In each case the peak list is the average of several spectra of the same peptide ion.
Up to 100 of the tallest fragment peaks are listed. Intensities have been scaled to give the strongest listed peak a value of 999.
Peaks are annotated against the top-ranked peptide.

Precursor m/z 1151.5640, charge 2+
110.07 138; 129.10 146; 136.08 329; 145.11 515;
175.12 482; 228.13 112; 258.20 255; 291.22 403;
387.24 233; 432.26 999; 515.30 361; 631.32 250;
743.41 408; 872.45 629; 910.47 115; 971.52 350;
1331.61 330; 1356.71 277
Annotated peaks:
- y4+, 432.26
- b6+, 872.45
- whole tag, 145.11
- y1+, 175.12
- b5+, 743.41
- b3+, 515.30
- b7+, 971.52
- y11+, 1331.61
- imm(Y), 136.08
- b1+, 258.20
- b2+, 387.24
- y8+, 910.47
Leading candidate: [iTRAQ4plex]-LEQDLEVEEYYSLDSGLR
Certainty: very high
PTMs: an iTRAQ 4-plex tag on the N-terminus; Formula: C98[13C]3H156N23[15N]O37; Explained intensity: 79%; Order not fixed by the main ion series: D4-L5, E8-Y10, Y11-D14, S15-L17

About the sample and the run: The sample was prepared from Plasmodium falciparum. Tandem mass spectra were obtained by HCD.